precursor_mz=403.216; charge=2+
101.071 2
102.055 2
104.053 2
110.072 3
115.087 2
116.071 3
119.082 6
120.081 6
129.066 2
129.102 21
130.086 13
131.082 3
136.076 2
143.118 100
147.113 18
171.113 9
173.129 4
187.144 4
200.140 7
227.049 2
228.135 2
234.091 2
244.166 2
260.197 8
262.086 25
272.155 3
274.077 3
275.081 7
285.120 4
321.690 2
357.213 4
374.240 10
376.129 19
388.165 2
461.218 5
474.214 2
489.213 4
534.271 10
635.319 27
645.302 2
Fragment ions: 147.113 y1 +K | 260.197 y2 +I | 374.240 y3 +N | 534.271 y4 +C[Carbamidomethyl] | 635.319 y5 +T | 171.113 b2 +GI | 129.102 y1-H2O | 130.086 y1-NH3 | 357.213 y3-NH3 | 143.118 a2 | 244.166 a3 | 200.140 int(NI-CO) | 228.135 int(NI) | 234.091 int(TC[Carbamidomethyl]-CO) | 262.086 int(TC[Carbamidomethyl]) | 275.081 int(C[Carbamidomethyl]N) | 376.129 int(TC[Carbamidomethyl]N) | 388.165 int(C[Carbamidomethyl]NI) | 489.213 int(ITC[Carbamidomethyl]N)
Hits: {"GITC[Carbamidomethyl]NIK": "99%"}
Calculated mass: 804.4164 Da | Bonds covered: 5 of 6 | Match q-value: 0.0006 | Order not shown by the fragments: G1-I2

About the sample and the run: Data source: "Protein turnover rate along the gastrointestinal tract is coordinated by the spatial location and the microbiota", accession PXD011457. The origin of the sample is Mus musculus. Peptides were generated by digestion with trypsin. The fragmentation method was HCD.